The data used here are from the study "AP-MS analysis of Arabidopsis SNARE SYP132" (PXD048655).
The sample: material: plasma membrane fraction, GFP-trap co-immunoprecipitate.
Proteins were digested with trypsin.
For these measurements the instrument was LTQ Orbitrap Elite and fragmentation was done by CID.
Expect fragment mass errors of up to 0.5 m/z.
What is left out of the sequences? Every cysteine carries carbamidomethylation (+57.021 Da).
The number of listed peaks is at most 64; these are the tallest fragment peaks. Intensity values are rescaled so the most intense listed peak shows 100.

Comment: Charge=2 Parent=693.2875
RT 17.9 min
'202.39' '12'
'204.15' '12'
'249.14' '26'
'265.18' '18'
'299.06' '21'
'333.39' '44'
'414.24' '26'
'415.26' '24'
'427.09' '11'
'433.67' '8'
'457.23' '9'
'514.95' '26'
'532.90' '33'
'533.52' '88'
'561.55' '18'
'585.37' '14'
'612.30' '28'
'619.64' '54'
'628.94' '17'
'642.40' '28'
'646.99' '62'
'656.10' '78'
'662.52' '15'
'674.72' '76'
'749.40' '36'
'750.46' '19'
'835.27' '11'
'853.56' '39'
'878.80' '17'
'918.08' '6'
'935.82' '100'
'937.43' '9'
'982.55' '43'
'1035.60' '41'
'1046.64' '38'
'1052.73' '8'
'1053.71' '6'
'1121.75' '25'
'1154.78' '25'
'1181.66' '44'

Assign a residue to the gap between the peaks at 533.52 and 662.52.
Subtraction gives 129.00, which matches the residue mass of glutamate (E) (129.04).

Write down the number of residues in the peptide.
Peptide length = 13 residues.

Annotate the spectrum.
y3 333.39; y5 533.52; y6 662.52; y7 749.40; y8 878.80; y9 935.82; y10^2+ 532.90; y11 1121.75; y11^2+ 561.55; b2 265.18; b8 853.56; b9 982.55; b11 1181.66; b12^2+ 656.10; b10-H2O 1035.60; y7 iso1 750.46

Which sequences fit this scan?
#1 YTGEGESEEAKEG - 99%

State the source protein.
Fructose-bisphosphate aldolase 1, chloroplastic (FBA1, Q9SJU4), residues 379 to 391 (not unique: other genes encoding it, 2).

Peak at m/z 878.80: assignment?
The m/z 878.80 peak is y8, meaning the last 8 residues (ESEEAKEG), charge 1+.